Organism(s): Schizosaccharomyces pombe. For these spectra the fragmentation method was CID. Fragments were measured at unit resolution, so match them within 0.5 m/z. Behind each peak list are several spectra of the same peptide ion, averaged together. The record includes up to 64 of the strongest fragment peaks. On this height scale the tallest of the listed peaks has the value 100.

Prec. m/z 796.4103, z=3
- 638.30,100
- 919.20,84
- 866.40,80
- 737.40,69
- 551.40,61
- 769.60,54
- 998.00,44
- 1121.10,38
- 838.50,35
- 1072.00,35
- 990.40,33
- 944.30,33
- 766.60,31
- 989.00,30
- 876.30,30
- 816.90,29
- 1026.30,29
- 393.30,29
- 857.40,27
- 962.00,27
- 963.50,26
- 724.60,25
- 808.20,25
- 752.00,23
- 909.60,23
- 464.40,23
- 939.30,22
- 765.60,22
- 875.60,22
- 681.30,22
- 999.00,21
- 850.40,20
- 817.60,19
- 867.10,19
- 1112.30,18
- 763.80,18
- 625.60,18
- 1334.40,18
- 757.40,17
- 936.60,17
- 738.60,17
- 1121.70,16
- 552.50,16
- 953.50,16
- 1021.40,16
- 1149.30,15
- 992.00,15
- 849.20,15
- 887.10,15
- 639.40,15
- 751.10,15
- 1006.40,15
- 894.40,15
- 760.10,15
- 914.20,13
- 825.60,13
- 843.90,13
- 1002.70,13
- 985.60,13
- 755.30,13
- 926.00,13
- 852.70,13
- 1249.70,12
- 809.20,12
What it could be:
1) NVGKPIDDFYVLSTTVSSAM(ox)VK (confidence 99%)
Mods: oxidation on M20 | Elemental formula: C106H171N25O35S | Calculated monoisotopic mass: 2386.2090 Da | Matched intensity: 39% | Taxon: Schizosaccharomyces pombe
Assigned peaks:
  393.30 y_3
  464.40 y_4
  551.40 y_5
  552.50 y_5 iso1
  638.30 y_6
  639.40 y_6 iso1
  681.30 b_12++
  724.60 b_7
  737.40 y_7
  738.60 y_7 iso1
  838.50 y_8
  875.60 b_16++
  919.20 b_17++
  998.00 b_19++
  1072.00 b_20++
  1112.30 b_21-H2O++
  1121.10 b_21++